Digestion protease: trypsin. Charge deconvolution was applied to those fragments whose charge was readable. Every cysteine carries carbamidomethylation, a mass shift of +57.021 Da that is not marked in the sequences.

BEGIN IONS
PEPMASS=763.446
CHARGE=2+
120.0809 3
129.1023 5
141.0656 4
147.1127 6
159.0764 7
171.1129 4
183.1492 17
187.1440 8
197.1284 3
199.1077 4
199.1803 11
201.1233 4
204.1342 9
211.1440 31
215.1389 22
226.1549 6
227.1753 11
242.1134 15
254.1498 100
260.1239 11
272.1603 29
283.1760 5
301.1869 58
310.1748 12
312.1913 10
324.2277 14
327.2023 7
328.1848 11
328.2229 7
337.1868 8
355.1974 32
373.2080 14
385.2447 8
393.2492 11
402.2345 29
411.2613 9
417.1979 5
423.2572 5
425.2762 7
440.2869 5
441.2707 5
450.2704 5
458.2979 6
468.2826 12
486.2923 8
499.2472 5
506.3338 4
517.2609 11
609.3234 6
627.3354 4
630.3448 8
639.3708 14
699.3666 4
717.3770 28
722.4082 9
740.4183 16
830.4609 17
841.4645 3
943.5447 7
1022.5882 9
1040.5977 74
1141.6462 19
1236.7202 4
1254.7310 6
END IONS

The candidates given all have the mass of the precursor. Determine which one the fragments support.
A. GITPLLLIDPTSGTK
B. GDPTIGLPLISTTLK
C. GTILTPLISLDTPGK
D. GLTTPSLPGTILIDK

Final answer: C, GTILTPLISLDTPGK. Counting the matched b and y ions gives 4 for A, 1 for B, 16 for C and 5 for D.

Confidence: high, 99%
Peak labels:
129.1023: y1-H2O
141.0656: b2-H2O
147.1127: y1
159.0764: b2
171.1129: TP-CO internal
183.1492: PL-CO internal
187.1440: TI-CO internal
197.1284: TI-H2O internal
199.1077: TP internal
199.1803: IL-CO internal
201.1233: IS internal
204.1342: y2
211.1440: PL internal
215.1389: TI internal
227.1753: IL internal
254.1498: b3-H2O
272.1603: b3
283.1760: y3-H2O
301.1869: y3
312.1913: LTP internal
324.2277: PLI internal
328.2229: TIL internal
385.2447: b4
402.2345: y4
411.2613: PLIS internal
417.1979: SLDT internal
425.2762: ILTP internal
458.2979: a5
468.2826: b5-H2O
486.2923: b5
499.2472: y5-H2O
517.2609: y5
630.3448: y6
639.3708: PLISLD internal
699.3666: y7-H2O
717.3770: y7
830.4609: y8
943.5447: y9
1022.5882: y10-H2O
1040.5977: y10
1141.6462: y11
1236.7202: y12-H2O
1254.7310: y12